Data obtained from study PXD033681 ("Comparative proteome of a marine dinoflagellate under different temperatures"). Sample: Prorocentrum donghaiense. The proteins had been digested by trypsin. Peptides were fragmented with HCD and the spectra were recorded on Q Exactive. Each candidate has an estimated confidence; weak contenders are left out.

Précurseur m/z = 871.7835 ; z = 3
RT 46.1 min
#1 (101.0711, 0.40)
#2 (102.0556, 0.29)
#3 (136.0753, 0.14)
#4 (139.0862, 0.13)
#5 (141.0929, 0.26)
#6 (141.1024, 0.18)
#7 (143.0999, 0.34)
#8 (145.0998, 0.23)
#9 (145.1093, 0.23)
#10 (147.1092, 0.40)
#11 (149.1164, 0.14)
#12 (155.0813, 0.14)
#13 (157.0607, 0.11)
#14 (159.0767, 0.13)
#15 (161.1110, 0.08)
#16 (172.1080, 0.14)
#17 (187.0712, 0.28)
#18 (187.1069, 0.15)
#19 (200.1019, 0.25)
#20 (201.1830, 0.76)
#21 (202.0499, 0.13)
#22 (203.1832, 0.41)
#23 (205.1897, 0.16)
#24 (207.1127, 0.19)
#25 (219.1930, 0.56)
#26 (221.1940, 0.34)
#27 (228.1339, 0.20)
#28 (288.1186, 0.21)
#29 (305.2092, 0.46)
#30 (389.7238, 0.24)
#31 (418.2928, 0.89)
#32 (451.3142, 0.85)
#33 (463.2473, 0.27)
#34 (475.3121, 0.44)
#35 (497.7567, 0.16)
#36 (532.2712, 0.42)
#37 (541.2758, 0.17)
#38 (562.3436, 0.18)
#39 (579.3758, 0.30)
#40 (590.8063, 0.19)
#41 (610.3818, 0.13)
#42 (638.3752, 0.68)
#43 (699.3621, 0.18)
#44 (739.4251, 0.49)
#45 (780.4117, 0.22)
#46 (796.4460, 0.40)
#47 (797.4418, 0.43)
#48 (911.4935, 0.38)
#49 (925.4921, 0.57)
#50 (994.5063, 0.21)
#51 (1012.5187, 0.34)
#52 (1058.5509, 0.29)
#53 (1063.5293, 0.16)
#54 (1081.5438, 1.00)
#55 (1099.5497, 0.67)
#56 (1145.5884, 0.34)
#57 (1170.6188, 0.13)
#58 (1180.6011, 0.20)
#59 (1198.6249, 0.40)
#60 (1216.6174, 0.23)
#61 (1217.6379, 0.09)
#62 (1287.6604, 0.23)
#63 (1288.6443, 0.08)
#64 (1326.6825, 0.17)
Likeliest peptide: [iTRAQ8plex]-LGYTGESSVQAASFNW[Dioxidation]QK[iTRAQ8plex]
ID confidence: 0.90
Calculated mass: 2612.3332 Da; Explained intensity: 66%; Residues the ladder does not order: none
Assignments:
ion	m/z
b8-H2O	1081.5438
b1	418.2928
y1	451.3142
b3	638.3752
b8	1099.5497
b6	925.4921
b4	739.4251
whole tag	305.2092
b2	475.3121
y3	797.4418
b5	796.4460
Q immonium	101.0711
b9	1198.6249
y4	911.4935
b7	1012.5187
y6	1145.5884
y2	579.3758
y5	1058.5509
E immonium	102.0556
GE internal	187.0712
QA internal	200.1019
y8	1287.6604
y7	1216.6174
y3-NH3	780.4117
b7-H2O	994.5063
TGE internal	288.1186
b9-H2O	1180.6011
VQ internal	228.1339
y2-NH3	562.3436
y9-H2O²⁺	699.3621
b10	1326.6825
SV internal	187.1069
Y immonium	136.0753
QA-CO internal	172.1080
TG internal	159.0767
a3	610.3818
a9	1170.6188